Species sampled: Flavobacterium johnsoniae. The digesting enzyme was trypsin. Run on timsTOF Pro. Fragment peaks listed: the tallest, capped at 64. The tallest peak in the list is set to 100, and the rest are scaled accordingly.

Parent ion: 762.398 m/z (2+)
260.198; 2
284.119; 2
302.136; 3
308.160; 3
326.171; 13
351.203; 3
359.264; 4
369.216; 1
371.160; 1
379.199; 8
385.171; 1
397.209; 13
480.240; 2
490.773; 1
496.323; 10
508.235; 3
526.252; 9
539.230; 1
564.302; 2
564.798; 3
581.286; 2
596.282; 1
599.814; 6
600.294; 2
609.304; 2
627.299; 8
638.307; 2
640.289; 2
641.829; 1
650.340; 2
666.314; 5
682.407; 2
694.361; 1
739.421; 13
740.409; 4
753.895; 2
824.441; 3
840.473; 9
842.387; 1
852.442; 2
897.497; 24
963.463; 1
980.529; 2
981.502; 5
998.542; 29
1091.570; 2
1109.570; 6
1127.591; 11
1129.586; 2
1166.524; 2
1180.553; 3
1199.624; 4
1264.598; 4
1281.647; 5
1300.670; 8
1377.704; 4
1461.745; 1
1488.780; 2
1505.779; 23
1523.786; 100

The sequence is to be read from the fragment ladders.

The neutral mass is 1522.781 Da for the 2+ precursor at m/z 762.398.

y ladder, starting at 19.018 for water plus a proton, read from the C-terminus:
y2 260.198: +241.180 = a gap that may be K + L/I (this step gives no order)
y3 359.264: +99.066 = V
y4 496.323: +137.059 = H
y5 682.407: +186.084 = W
y6 739.421: +57.014 = G
y7 840.473: +101.052 = T
y8 897.497: +57.024 = G
y9 998.542: +101.045 = T
y10 1127.591: +129.049 = E
The whole peptide (MH+) lies 396.20 above the last y ion, matching an unread stretch

b fragments, read from the N-terminus, starting with one proton (1.007):
b 326.171: +325.164 = an unread stretch
b 397.209: +71.038 = A
b 526.252: +129.043 = E
b 627.299: +101.047 = T
b 842.387: +215.088 = a gap that may be N + T, or Q + S (this step gives no order)
b 1264.598: +422.211 = an unread stretch
MH+ minus water minus the last b ion: 241.18 = a gap that may be K + L/I (this step gives no order)

Partial sequence: <gap 325.164>AETGTGWHV<gap 241.180>.

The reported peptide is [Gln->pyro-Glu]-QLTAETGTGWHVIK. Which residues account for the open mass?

325.164 Da is [Gln->pyro-Glu]-QLT, whose residues add up to 325.164.
241.180 Da is IK, whose residues add up to 241.179.
The whole peptide comes to 1522.778 Da, against 1522.781 measured.

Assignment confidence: confident, 99%
Ions assigned: 260.198 y(2), 359.264 y(3), 496.323 y(4), 682.407 y(5), 739.421 y(6), 840.473 y(7), 897.497 y(8), 998.542 y(9), 1127.591 y(10), 564.302 y(10)^2, 599.814 y(11)^2, 650.340 y(12)^2, 326.171 b(3), 397.209 b(4), 526.252 b(5), 627.299 b(6), 842.387 b(9), 1264.598 b(12), 1377.704 b(13), 980.529 y(9)-H2O, 981.502 y(9)-NH3, 490.773 y(9)-H2O^2, 1109.570 y(10)-H2O, 1281.647 y(12)-H2O, 641.829 y(12)-NH3^2, 308.160 b(3)-H2O, 379.199 b(4)-H2O, 508.235 b(5)-H2O, 666.314 b(7)-H2O, 369.216 a(4), 753.895 prec-NH3^2, 1523.786 prec, 302.136 int. TAE, 480.240 int. GWHV